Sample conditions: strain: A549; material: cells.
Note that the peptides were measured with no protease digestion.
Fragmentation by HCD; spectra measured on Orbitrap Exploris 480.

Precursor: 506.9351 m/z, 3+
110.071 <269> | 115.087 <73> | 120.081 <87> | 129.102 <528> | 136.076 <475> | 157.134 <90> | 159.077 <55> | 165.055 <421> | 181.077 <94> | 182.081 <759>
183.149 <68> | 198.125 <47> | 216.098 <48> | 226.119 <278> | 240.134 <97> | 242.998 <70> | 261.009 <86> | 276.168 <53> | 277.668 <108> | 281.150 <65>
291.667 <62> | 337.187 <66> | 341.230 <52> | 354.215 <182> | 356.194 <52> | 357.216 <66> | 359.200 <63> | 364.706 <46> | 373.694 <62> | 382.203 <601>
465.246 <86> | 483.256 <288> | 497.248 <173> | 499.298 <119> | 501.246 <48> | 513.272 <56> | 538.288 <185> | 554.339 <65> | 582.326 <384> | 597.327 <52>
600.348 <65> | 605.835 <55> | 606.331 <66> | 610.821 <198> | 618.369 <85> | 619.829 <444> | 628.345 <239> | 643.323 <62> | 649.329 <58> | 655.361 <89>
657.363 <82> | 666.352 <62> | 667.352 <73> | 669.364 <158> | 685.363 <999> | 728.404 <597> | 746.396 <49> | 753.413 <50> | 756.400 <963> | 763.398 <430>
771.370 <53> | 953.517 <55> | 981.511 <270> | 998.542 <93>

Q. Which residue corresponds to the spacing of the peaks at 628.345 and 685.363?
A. For a gap of 57.018, the match is glycine (G), with residue mass 57.021.

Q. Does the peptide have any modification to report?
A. No, none.

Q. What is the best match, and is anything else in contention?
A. AIRSAEGAPQKEVY
How sure: 0.99
Competing matches: none

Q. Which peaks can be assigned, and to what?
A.
- 136.076: immonium Y
- 157.134: a2
- 159.077: internal SA
- 182.081: y1
- 198.125: internal PQ-28
- 226.119: internal PQ
- 281.150: y2
- 341.230: b3
- 354.215: internal PQK
- 357.216: internal KEV
- 382.203: y6^2
- 483.256: y13^3
- 499.298: b5
- 538.288: y4
- 582.326: internal PQKEV
- 600.348: a6
- 610.821: b12-18^2
- 619.829: b12^2
- 628.345: b6
- 666.352: y5
- 667.352: b7-18
- 669.364: b13^2
- 685.363: b7
- 728.404: a8
- 756.400: b8
- 763.398: y6
- 953.517: a10
- 981.511: b10